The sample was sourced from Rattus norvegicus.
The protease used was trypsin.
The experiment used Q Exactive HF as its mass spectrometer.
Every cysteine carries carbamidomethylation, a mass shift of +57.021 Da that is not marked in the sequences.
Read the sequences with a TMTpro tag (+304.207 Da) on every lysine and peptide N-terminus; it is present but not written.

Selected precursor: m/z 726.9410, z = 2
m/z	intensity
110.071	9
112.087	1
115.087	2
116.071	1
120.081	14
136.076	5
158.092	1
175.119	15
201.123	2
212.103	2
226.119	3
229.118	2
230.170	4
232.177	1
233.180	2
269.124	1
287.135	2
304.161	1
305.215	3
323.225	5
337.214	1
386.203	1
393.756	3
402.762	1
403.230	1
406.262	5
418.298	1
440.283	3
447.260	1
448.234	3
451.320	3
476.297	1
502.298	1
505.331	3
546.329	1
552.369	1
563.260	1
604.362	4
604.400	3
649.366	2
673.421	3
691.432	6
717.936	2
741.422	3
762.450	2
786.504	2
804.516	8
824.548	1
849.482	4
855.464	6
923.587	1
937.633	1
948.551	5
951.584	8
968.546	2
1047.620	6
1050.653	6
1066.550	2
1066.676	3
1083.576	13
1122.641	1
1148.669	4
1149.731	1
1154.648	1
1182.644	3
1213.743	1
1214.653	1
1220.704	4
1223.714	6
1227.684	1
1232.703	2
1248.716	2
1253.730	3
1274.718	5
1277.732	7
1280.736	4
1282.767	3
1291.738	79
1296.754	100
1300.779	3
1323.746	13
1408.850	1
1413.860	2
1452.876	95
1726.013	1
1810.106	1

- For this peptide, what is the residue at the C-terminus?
  It is arginine (R).

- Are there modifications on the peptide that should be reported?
  No, none to report.

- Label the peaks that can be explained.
  1452.88 → prec
175.12 → y1
120.08 → imm. F
804.52 → b5
951.58 → b6
1047.62 → y9
691.43 → b4
1050.65 → b7
948.55 → y8
406.26 → b1
849.48 → y7
604.40 → b3
305.22 → tag ion
505.33 → b2
673.42 → b4-H2O
786.50 → b5-H2O
717.94 → prec-H2O(2+)
649.37 → y5
762.45 → y6
287.14 → y2-NH3
403.23 → y3
386.20 → y3-NH3
502.30 → y4
158.09 → y1-NH3
1149.73 → b8
304.16 → y2
923.59 → a6
112.09 → imm. R-NH3

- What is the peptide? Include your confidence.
  TVVSLFVVER, confident, 99%

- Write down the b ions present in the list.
  b1, b2, b3, b4, b5, b6, b7 and b8.